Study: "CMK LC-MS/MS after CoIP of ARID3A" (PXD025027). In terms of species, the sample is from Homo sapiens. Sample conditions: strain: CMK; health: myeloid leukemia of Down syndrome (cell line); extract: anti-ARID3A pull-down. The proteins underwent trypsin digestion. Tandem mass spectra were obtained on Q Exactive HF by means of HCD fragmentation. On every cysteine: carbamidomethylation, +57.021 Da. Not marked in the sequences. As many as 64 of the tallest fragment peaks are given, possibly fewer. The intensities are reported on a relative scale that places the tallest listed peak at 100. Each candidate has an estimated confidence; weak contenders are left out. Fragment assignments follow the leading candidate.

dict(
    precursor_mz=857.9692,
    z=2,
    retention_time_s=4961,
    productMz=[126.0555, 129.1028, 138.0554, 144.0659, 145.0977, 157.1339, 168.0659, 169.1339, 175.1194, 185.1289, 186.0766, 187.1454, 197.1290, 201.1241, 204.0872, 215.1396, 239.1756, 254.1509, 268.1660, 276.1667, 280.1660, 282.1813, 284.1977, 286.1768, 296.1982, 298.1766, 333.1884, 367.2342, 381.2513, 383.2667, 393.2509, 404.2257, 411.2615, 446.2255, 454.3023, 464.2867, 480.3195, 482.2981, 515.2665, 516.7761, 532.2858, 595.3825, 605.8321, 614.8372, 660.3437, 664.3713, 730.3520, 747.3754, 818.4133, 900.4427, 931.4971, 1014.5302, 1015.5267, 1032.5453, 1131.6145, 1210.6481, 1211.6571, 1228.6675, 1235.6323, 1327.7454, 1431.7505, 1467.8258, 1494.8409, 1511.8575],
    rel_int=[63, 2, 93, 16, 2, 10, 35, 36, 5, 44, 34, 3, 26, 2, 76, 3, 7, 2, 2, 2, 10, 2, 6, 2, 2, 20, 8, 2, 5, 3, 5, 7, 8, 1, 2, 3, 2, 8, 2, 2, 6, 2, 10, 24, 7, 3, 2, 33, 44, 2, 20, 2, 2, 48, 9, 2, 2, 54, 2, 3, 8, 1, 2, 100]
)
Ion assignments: 138.0554 [HexNAc fragment], 144.0659 [HexNAc fragment], 157.1339 [a2], 168.0659 [HexNAc-2H2O], 169.1339 [int VP-CO], 175.1194 [y1], 185.1289 [b2], 186.0766 [HexNAc-H2O], 187.1454 [int TL-CO], 197.1290 [int VP], 201.1241 [int VT], 204.0872 [HexNAc], 215.1396 [int TL], 268.1660 [int AVP], 276.1667 [y2], 280.1660 [int PVT-H2O], 284.1977 [b3], 286.1768 [int TLA], 296.1982 [int VPV], 298.1766 [int PVT], 333.1884 [y3], 367.2342 [int AVPV], 381.2513 [b4], 404.2257 [y4], 411.2615 [int PVTL], 480.3195 [b5], 482.2981 [int PVTLA], 516.7761 [y10 2+], 532.2858 [y5], 605.8321 [y12-H2O 2+], 614.8372 [y12 2+], 660.3437 [y6], 664.3713 [y13 2+], 730.3520 [y7-NH3], 747.3754 [y7], 818.4133 [y8], 931.4971 [y9], 1014.5302 [y10-H2O], 1015.5267 [y10-NH3], 1032.5453 [y10], 1131.6145 [y11], 1210.6481 [y12-H2O], 1211.6571 [y12-H2O 13C], 1228.6675 [y12], 1327.7454 [y13], 1511.8575 [Y0]
Proposed sequence: LAVPVTLASQQAGTR + O-linked sugar of composition HexNAc1 (+203.079 Da) (site open)
Probability correct: 90%
Runners-up: none in contention